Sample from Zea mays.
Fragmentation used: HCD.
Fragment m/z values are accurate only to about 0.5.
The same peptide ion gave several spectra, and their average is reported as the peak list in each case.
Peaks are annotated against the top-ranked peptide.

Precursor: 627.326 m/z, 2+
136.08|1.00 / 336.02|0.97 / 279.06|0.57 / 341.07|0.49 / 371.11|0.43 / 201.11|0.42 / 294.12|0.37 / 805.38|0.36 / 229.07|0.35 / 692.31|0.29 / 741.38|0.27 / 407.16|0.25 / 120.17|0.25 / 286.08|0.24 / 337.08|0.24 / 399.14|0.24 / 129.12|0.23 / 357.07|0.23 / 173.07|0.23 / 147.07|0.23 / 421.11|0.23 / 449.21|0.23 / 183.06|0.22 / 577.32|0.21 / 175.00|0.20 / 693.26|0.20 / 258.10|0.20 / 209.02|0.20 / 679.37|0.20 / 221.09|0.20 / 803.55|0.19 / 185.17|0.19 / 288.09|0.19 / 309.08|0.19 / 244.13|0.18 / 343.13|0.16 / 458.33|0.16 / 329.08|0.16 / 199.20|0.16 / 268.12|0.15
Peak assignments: y1-H2O at 129.12 | y1 at 147.07 | b2 at 221.09 | y2 at 294.12 | b3 at 336.02 | y3 at 407.16 | a4 at 421.11 | b4 at 449.21 | y5 at 577.32 | y6 at 692.31 | y7 at 805.38
Peptide: YGDIIDAVIM[Oxidation]K [secure]
PTMs: oxidation on M10; Calculated monoisotopic mass: 1252.6373 Da; Explained intensity: 31%; Backbone bonds with an ion: 8 of 10; Order not shown by the fragments: Y1-G2, A7-V8